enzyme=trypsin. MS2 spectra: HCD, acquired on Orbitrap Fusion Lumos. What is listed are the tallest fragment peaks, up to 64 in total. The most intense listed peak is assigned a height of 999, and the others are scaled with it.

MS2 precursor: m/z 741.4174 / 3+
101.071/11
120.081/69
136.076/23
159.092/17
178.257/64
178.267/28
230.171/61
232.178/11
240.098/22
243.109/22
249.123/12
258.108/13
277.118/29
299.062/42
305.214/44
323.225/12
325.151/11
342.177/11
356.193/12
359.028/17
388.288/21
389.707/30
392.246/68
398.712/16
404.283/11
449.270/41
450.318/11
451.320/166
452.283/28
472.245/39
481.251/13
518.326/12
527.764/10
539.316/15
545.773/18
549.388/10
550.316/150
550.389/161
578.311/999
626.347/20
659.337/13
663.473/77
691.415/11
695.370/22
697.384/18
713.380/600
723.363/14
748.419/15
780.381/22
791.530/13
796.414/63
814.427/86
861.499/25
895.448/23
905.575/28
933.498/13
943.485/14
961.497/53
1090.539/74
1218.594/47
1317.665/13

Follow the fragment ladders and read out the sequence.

Given a precursor m/z of 741.4174 and a charge of 3+, the neutral mass equals 2221.230 Da.

y ladder, starting at 19.018 for water plus a proton, read from the C-terminus:
y1 451.320: +432.302 = K(+304.21)
y2 550.389: +99.069 = V
y3 663.473: +113.084 = L/I
y4 791.530: +128.057 = Q
y5 905.575: +114.045 = N
MH+ exceeds the last y ion by 1316.66, corresponding to an unresolved gap

We read the b series from the N-terminus, starting from a proton (1.007):
b1 452.283: +451.276 = F with the terminal +304.21
b2 539.316: +87.033 = S
b3 626.347: +87.031 = S
b4 713.380: +87.033 = S
b5 814.427: +101.047 = T
b6 961.497: +147.070 = F
b7 1090.539: +129.042 = E
b8 1218.594: +128.055 = Q
b9 1317.665: +99.071 = V

The peptide comes out as [TMTpro]-FSSSTFEQVNQLVK[TMTpro], calculated mass 2221.224 Da. The mass differences alone cannot distinguish L from I.

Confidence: 0.99
Ions assigned:
| m/z | ion |
|---|---|
| 713.380 | b4 |
| 451.320 | y1 |
| 550.389 | y2 |
| 814.427 | b5 |
| 663.473 | y3 |
| 1090.539 | b7 |
| 120.081 | imm F |
| 796.414 | b5-H2O |
| 961.497 | b6 |
| 1218.594 | b8 |
| 305.214 | cleaved tag |
| 277.118 | internal FE |
| 905.575 | y5 |
| 452.283 | b1 |
| 240.098 | internal EQ-H2O |
| 695.370 | b4-H2O |
| 243.109 | internal NQ |
| 626.347 | b3 |
| 539.316 | b2 |
| 943.485 | b6-H2O |
| 1317.665 | b9 |
| 791.530 | y4 |
| 258.108 | internal EQ |
| 933.498 | a6 |
| 356.193 | internal NQL |
| 249.123 | internal TF |
| 342.177 | internal QVN |
| 101.071 | imm Q |